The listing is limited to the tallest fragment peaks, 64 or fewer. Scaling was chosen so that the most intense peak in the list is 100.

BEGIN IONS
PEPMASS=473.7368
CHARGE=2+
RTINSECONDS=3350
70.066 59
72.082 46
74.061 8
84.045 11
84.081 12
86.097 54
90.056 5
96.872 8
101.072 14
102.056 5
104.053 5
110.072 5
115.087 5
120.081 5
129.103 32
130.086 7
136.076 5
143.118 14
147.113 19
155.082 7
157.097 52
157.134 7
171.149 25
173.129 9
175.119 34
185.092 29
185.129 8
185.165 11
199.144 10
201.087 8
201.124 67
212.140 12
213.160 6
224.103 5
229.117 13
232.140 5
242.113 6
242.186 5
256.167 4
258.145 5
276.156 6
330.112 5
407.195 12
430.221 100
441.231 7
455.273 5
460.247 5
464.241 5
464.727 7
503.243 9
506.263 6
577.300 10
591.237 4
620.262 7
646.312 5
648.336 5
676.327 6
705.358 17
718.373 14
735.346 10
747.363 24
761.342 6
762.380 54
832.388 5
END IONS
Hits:
1) SPGGAAVMEK	0.99
Modified residues: none
Formula: C39H67N11O14S
Calculated monoisotopic mass: 945.4590 Da
Matched intensity: 53%
Bonds covered: 9 of 9
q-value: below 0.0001
Measured neutral mass: 945.459 Da
Peak labels:
| m/z | ion |
|---|---|
| 147.113 | y1 |
| 276.156 | y2 |
| 407.195 | y3 |
| 506.263 | y4 |
| 577.300 | y5 |
| 648.336 | y6 |
| 705.358 | y7 |
| 762.380 | y8 |
| 430.221 | y9(2+) |
| 185.092 | b2 |
| 242.113 | b3 |
| 129.103 | y1-H2O |
| 130.086 | y1-NH3 |
| 258.145 | y2-H2O |
| 224.103 | b3-H2O |
| 157.097 | a2 |
| 464.727 | parent-H2O(2+) |
| 155.082 | int PG |
| 70.066 | imm. P |
| 72.082 | imm. V |
| 84.045 | imm. E-H2O |
| 84.081 | imm. K-NH3 |
| 102.056 | imm. E |
| 104.053 | imm. M |

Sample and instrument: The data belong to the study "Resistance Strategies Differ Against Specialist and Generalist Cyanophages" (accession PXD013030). Experimental condition: organism: Synechococcus; treatment: cyanophage infection. enzyme=trypsin. Instrument: Q Exactive; fragmentation: HCD.